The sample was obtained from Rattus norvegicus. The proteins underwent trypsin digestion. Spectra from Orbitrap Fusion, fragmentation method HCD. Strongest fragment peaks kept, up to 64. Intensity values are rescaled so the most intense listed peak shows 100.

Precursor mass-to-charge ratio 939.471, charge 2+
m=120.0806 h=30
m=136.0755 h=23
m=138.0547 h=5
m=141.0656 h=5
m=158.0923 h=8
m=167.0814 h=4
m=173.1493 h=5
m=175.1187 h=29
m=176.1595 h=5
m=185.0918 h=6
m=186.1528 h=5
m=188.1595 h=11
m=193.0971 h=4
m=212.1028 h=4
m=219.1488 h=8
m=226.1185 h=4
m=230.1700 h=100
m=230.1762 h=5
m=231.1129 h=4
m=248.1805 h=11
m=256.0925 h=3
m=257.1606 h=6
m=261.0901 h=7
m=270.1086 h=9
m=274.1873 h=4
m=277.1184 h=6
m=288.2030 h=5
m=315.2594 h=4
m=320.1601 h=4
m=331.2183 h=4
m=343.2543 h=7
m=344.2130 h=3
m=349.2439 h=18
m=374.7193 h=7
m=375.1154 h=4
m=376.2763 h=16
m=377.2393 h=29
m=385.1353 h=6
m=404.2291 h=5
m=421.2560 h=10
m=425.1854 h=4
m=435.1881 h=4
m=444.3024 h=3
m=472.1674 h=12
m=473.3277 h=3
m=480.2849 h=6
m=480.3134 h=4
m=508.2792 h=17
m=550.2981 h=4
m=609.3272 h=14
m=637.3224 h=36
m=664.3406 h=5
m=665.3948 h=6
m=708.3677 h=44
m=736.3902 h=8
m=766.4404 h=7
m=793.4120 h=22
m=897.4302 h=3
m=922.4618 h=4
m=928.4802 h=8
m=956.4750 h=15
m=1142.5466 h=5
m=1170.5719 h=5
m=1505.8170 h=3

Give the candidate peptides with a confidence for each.
(tmt)-FMEVGYVDGTEFVR
P(correct): 99%

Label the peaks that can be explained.
m/z 175.1187: y1+
m/z 274.1873: y2+
m/z 421.2560: y3+
m/z 550.2981: y4+
m/z 708.3677: y6+
m/z 922.4618: y8+
m/z 1142.5466: y10+
m/z 377.2393: b1+
m/z 508.2792: b2+
m/z 637.3224: b3+
m/z 736.3902: b4+
m/z 793.4120: b5+
m/z 956.4750: b6+
m/z 1170.5719: b8+
m/z 158.0923: y1-NH3+
m/z 257.1606: y2-NH3+
m/z 404.2291: y3-NH3+
m/z 349.2439: a1+
m/z 480.2849: a2+
m/z 609.3272: a3+
m/z 928.4802: a6+
m/z 261.0901: internal ME
m/z 277.1184: internal EF
m/z 320.1601: internal VGY
m/z 435.1881: internal GYVD
m/z 120.0806: immonium F
m/z 136.0755: immonium Y
m/z 230.1700: intact tag

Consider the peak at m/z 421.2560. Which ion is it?
Ion y3+ is the peak at m/z 421.2560: the last 3 residues (FVR), charge 1+.

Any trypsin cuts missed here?
None.

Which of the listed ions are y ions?
y1, y2, y3, y4, y6, y8 and y10.

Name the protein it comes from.
RT1 class I, locus CE16 (RT1-CE16, A0ABK0L6U0), residues 88 to 101.